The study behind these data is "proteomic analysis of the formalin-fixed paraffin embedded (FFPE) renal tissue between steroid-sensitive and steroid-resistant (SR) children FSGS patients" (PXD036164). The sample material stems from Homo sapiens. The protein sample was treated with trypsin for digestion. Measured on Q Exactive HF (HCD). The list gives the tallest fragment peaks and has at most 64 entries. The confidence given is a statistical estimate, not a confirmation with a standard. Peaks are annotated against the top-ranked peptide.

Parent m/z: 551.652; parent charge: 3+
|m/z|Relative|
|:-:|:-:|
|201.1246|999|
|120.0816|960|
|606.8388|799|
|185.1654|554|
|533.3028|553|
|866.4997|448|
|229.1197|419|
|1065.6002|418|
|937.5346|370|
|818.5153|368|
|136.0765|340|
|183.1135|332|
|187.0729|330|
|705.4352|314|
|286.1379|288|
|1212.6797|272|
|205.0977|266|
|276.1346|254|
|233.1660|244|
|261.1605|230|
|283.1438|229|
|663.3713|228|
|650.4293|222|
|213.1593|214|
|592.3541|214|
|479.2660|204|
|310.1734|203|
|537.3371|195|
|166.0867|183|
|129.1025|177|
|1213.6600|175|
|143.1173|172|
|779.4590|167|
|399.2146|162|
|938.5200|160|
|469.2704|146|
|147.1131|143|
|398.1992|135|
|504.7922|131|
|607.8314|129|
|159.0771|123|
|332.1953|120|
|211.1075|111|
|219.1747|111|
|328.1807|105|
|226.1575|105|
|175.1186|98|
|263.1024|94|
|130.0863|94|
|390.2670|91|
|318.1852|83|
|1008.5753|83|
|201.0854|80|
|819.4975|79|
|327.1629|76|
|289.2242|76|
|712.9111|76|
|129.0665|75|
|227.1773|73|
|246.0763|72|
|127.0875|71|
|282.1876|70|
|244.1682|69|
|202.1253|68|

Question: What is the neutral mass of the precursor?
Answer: Applying (m/z − 1.00728) × 3 yields 1651.934 Da.

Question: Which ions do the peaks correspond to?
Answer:
y1: 147.1131
y2: 289.2242
y3: 390.2670
y4: 537.3371
y5: 650.4293
y6: 779.4590
y7: 866.4997
y8: 937.5346
y8++: 469.2704
y9: 1008.5753
y9++: 504.7922
y10: 1065.6002
y10++: 533.3028
y11: 1212.6797
y11++: 606.8388
y12++: 663.3713
y13++: 712.9111
b2: 229.1197
b3: 328.1807
y1-H2O: 129.1025
y1-NH3: 130.0863
b2-H2O: 211.1075
b3-H2O: 310.1734
a2: 201.1246
GA internal: 129.0665
AS internal: 159.0771
VI-CO internal: 185.1654
FG internal: 205.0977
VI internal: 213.1593
TK(me)-H2O internal: 226.1575
IF-CO internal: 233.1660
TK(me) internal: 244.1682
IF internal: 261.1605
FGA internal: 276.1346
immonium F: 120.0816

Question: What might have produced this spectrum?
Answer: EVVIFGAASELFTK(me)K
Certainty: strong

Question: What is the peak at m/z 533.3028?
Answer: m/z 533.3028: y10++, the last 10 residues (GAASELFTKK), charge 2+.

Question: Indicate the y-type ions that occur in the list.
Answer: y1, y2, y3, y4, y5, y6, y7, y8, y9, y10, y11, y12 and y13.